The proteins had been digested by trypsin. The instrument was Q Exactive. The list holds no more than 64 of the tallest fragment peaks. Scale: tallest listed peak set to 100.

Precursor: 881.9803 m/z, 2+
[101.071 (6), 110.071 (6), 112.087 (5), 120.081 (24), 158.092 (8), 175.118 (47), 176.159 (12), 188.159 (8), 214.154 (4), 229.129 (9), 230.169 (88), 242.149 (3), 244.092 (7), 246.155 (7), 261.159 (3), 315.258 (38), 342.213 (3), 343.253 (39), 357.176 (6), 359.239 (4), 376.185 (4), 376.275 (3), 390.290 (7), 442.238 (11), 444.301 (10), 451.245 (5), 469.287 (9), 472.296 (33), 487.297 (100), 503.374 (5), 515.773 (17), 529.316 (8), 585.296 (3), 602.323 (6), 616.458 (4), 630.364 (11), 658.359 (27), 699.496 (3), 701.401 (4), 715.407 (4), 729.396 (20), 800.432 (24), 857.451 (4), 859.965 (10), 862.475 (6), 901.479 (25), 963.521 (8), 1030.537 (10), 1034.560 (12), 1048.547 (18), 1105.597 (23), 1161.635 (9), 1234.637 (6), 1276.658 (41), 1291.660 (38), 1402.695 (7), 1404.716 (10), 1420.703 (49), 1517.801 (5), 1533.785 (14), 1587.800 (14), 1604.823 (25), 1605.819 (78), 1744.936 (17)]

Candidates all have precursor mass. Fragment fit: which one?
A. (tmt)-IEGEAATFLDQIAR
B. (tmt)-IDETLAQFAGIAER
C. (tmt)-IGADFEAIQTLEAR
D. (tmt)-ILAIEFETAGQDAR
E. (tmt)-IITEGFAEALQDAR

(A)

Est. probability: 99%
Annotation: 175.118 is y_1, 246.155 is y_2, 359.239 is y_3, 487.297 is y_4, 602.323 is y_5, 715.407 is y_6, 862.475 is y_7, 963.521 is y_8, 1034.560 is y_9, 1105.597 is y_10, 1234.637 is y_11, 1291.660 is y_12, 1420.703 is y_13, 343.253 is b_1, 472.296 is b_2, 529.316 is b_3, 658.359 is b_4, 729.396 is b_5, 800.432 is b_6, 901.479 is b_7, 1048.547 is b_8, 1161.635 is b_9, 1276.658 is b_10, 1404.716 is b_11, 1517.801 is b_12, 158.092 is y_1-NH3, 229.129 is y_2-NH3, 342.213 is y_3-NH3, 469.287 is y_4-H2O, 585.296 is y_5-NH3, 1402.695 is y_13-H2O, 1030.537 is b_8-H2O, 315.258 is a_1, 444.301 is a_2, 630.364 is a_4, 701.401 is a_5, 214.154 is internal QI-CO, 242.149 is internal QI, 244.092 is internal DQ, 261.159 is internal FL, 357.176 is internal LDQ, 376.185 is internal FLD, 101.071 is imm(Q), 112.087 is imm(R-NH3), 120.081 is imm(F), 230.169 is cleaved tag